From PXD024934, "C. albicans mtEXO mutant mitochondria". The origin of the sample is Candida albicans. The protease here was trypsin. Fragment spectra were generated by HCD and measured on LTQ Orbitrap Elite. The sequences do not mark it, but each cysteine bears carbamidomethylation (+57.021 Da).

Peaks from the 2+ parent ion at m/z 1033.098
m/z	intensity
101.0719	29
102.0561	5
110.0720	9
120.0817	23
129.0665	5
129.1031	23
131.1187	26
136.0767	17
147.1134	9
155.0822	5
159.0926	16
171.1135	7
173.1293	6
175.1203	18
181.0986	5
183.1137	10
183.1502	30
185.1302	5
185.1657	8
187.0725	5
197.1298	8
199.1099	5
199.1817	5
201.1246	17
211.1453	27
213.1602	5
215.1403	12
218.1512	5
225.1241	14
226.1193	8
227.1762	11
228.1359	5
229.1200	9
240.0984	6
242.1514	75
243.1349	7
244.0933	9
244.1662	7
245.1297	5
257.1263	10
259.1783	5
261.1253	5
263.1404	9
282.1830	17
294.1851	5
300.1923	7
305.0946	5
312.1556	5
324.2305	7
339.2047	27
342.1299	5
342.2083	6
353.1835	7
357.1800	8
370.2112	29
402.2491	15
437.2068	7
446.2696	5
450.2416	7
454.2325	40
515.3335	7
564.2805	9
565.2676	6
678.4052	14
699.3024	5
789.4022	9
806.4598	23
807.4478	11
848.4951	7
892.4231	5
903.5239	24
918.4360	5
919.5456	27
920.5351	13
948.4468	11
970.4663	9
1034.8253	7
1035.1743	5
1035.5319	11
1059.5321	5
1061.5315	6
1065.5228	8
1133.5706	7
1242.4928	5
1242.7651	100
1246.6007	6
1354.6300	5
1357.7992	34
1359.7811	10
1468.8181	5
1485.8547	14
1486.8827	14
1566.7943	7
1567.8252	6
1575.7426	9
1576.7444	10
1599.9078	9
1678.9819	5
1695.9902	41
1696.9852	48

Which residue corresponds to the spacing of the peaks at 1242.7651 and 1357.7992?
The separation is 115.0341, consistent with aspartate (D) at residue mass 115.0269.

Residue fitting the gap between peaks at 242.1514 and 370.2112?
The gap comes to 128.0598. The residue that fits is glutamine (Q), residue mass 128.0586.

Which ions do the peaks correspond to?
y1	175.1203
y3	402.2491
y4	515.3335
y5	678.4052
y6	806.4598
y7	919.5456
y10	1242.7651
y11	1357.7992
y12	1485.8547
y14	1695.9902
y14++	848.4951
b2	242.1514
b3	370.2112
y12-NH3	1468.8181
y15-H2O++	903.5239
b2-NH3	225.1241
b3-NH3	353.1835
b4-NH3	450.2416
internal PIL	324.2305
internal QPL	339.2047
internal LQD	357.1800
internal PLQD	454.2325
Q immonium	101.0719
Y immonium	136.0767
y14 iso1	1696.9852

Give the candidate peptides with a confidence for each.
LQQPLQDPILLQYINIR (confidence 0.99)

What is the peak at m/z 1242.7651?
The ion y10 gives the peak at m/z 1242.7651; it corresponds to the last 10 residues (PILLQYINIR), charge 1+.